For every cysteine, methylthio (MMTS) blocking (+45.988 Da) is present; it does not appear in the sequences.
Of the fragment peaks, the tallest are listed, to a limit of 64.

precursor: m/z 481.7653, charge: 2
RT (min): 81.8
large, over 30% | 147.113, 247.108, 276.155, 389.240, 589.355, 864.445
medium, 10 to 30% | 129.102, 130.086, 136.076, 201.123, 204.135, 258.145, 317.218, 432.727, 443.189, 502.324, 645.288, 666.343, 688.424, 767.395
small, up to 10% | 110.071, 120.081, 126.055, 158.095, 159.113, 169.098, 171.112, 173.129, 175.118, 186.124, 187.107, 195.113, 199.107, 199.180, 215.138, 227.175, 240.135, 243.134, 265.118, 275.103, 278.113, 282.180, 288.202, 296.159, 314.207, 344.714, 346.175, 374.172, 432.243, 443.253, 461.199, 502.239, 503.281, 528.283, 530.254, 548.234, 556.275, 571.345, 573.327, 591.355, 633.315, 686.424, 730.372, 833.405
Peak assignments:
mz,ion
147.11,y1
276.16,y2
389.24,y3
502.32,y4
589.36,y5
688.42,y6
344.71,y6++
275.10,b2
374.17,b3
461.20,b4
129.10,y1-H2O
130.09,y1-NH3
258.15,y2-H2O
571.35,y5-H2O
443.19,b4-H2O
556.28,b5-H2O
247.11,a2
346.18,a3
159.11,int(VS-CO)
169.10,int(VS-H2O)
173.13,int(SI-CO)
187.11,int(VS)
199.18,int(II-CO)
201.12,int(SI)
215.14,int(IE-CO)
227.18,int(II)
243.13,int(IE)
314.21,int(SII)
443.25,int(SIIE)
136.08,Imm-Y
Likeliest peptide: [Gln->pyro-Glu]-QYVSIIEK, probability 99%
Mods: cyclisation to pyroglutamate on the N-terminus; Calculated mass: 961.5120 Da; Precursor error: +4.2 ppm; Explained intensity: 67%; Species: Rattus norvegicus; Observed mass: 961.516 Da

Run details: Organism of origin: Rattus norvegicus. Recorded for this sample: strain: BXH6 recombinant inbred; material: liver; genotype: Tuft1 nonsense mutant. The digesting enzyme was trypsin. Acquired on Orbitrap Exploris 480 with HCD.